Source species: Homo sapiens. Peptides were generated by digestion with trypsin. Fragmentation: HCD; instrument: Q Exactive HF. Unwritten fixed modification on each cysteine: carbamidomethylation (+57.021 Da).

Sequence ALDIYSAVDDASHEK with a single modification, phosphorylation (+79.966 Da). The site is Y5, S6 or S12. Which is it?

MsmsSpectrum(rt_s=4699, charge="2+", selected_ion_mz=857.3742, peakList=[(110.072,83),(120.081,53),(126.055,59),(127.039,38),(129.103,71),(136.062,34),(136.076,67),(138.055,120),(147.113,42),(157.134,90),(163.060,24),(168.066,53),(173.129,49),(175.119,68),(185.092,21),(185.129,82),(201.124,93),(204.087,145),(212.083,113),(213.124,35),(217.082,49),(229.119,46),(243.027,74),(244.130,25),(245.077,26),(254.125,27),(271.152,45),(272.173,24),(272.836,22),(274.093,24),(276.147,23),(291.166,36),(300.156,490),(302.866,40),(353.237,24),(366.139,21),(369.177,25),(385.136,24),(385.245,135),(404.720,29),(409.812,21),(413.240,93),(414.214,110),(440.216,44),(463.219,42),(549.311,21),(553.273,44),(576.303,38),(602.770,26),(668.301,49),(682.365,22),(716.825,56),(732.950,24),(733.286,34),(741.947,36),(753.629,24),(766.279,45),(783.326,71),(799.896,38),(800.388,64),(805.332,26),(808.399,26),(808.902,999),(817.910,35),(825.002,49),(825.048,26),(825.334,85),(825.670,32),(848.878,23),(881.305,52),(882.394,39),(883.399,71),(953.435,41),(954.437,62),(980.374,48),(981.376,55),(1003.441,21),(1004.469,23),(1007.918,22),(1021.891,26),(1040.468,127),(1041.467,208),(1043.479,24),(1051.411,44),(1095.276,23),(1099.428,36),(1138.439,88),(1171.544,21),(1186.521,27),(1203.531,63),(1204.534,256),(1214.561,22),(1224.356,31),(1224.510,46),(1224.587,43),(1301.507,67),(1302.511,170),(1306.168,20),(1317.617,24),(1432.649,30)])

Ion evidence (y6 at 766.279, y7 at 881.305 and y8 at 980.374) fits S12, not S6. Fits S12, not Y5: y7 at 881.305, y8 at 980.374 and y10 at 1138.439. S12 is the modified position, so the peptide reads ALDIYSAVDDAS[Phospho]HEK.

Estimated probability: 0.99
Fragment annotation: 110.072 (immonium H); 129.103 (y1-H2O); 136.076 (immonium Y); 147.113 (y1); 157.134 (a2); 185.129 (b2); 300.156 (b3); 385.245 (a4); 413.240 (b4); 553.273 (y5-H3PO4); 576.303 (b5); 668.301 (y6-H3PO4); 766.279 (y6); 783.326 (y7-H3PO4); 881.305 (y7); 882.394 (y8-H3PO4); 953.435 (y9-H3PO4); 980.374 (y8); 981.376 (y8 M+1); 1040.468 (y10-H3PO4); 1051.411 (y9); 1138.439 (y10)